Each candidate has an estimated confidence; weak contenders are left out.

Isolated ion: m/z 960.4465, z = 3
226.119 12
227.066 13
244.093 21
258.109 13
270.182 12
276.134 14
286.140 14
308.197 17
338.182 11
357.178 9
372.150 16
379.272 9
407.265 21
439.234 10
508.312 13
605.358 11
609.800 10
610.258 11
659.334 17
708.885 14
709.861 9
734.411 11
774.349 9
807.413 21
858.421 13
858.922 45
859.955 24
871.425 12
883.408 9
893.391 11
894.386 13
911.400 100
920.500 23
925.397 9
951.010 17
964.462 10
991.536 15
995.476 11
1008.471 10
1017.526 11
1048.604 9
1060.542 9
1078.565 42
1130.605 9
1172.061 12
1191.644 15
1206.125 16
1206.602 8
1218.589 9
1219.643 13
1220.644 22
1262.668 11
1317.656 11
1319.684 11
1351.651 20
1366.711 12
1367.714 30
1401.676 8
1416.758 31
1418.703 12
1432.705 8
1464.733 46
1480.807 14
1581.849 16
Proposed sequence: HKDDNPGFPPLVTPEPDALC[Carbamidomethyl]AAFQEN 0.90
Calculated mass: 2878.3232 Da | Error: -1.9 ppm | Precursor neutral mass: 2878.318 Da | Specificity: one end was not made by the enzyme | Order not shown by the fragments: H1-N5, P6-F8, P9-L11, P14-P16, D17-A18, L19-A22, F23-N26
Labelled peaks:
226.119 12 ?
227.066 13 ?
244.093 21 y2-H2O+
258.109 13 ?
270.182 12 ?
276.134 14 ?
286.140 14 ?
308.197 17 int PPL
338.182 11 ?
357.178 9 ?
372.150 16 y3-H2O+
379.272 9 ?
407.265 21 int PPLV
439.234 10 ?
508.312 13 int PPLVT
605.358 11 ?
609.800 10 b11++
610.258 11 b5+
659.334 17 b12++
708.885 14 ?
709.861 9 b13++
734.411 11 ?
774.349 9 ?
807.413 21 ?
858.421 13 ?
858.922 45 ?
859.955 24 ?
871.425 12 b16++
883.408 9 a8+
893.391 11 b8-H2O+
894.386 13 b8-NH3+
911.400 100 b8+
920.500 23 ?
925.397 9 ?
951.010 17 ?
964.462 10 b18++
991.536 15 ?
995.476 11 ?
1008.471 10 ?
1017.526 11 ?
1048.604 9 ?
1060.542 9 ?
1078.565 42 ?
1130.605 9 ?
1172.061 12 b22++
1191.644 15 ?
1206.125 16 ?
1206.602 8 ?
1218.589 9 b11+
1219.643 13 ?
1220.644 22 ?
1262.668 11 ?
1317.656 11 b12+
1319.684 11 ?
1351.651 20 ?
1366.711 12 ?
1367.714 30 ?
1401.676 8 b13-NH3+
1416.758 31 ?
1418.703 12 b13+
1432.705 8 ?
1464.733 46 ?
1480.807 14 ?
1581.849 16 ?

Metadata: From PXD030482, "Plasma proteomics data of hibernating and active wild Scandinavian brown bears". Material from Ursus arctos arctos was analysed. Conditions of this sample: material: blood plasma (EDTA); extract: 50K MWCO filter permeate. Cleaved with trypsin. How were the spectra acquired? On Q Exactive HF, using HCD.